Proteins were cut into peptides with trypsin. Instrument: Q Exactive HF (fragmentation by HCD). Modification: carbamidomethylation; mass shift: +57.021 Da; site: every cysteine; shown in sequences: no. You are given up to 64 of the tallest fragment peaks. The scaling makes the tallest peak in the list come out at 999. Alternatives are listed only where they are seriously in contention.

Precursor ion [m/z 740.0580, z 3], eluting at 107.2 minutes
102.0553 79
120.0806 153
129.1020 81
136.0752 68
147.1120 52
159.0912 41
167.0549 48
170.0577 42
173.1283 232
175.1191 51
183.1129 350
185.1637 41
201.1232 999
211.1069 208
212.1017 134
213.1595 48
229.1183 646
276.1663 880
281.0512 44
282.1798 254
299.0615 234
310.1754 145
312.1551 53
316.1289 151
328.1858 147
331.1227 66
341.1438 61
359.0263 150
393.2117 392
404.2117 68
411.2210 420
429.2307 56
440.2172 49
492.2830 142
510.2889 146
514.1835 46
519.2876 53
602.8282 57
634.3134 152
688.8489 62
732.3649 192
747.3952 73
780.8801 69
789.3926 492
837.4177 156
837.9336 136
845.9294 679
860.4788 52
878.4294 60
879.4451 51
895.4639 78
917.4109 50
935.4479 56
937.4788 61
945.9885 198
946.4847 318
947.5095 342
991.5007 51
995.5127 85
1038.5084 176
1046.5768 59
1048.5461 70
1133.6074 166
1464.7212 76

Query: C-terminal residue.
R (arginine).

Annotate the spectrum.
175.1191 y1 +R | 947.5095 y8 | 1046.5768 y9 +V | 1133.6074 y10 +S | 602.8282 y11^2 +A | 688.8489 y13^2 +GD | 732.3649 y14^2 +S | 789.3926 y15^2 +N | 845.9294 y16^2 +L | 895.4639 y17^2 +V | 945.9885 y18^2 +T | 995.5127 y19^2 +V | 229.1183 b2 +EV | 328.1858 b3 +V | 429.2307 b4 +T | 780.8801 y15-NH3^2 | 837.4177 y16-NH3^2 | 937.4788 y18-NH3^2 | 211.1069 b2-H2O | 310.1754 b3-H2O | 411.2210 b4-H2O | 510.2889 b5-H2O | 102.0553 a1 | 201.1232 a2 | 185.1637 internal VL-CO | 213.1595 internal VL | 331.1227 internal SGDA | 946.4847 y18^2 iso1

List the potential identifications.
  EVVTVLNSGDASVTLIDKDSR (0.99)

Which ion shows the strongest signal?
Peak at m/z 201.1232, assigned a2: the first 2 residues (EV), charge 1+, minus CO.

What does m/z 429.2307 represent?
For m/z 429.2307, the assignment is b4: the first 4 residues (EVVT), charge 1+.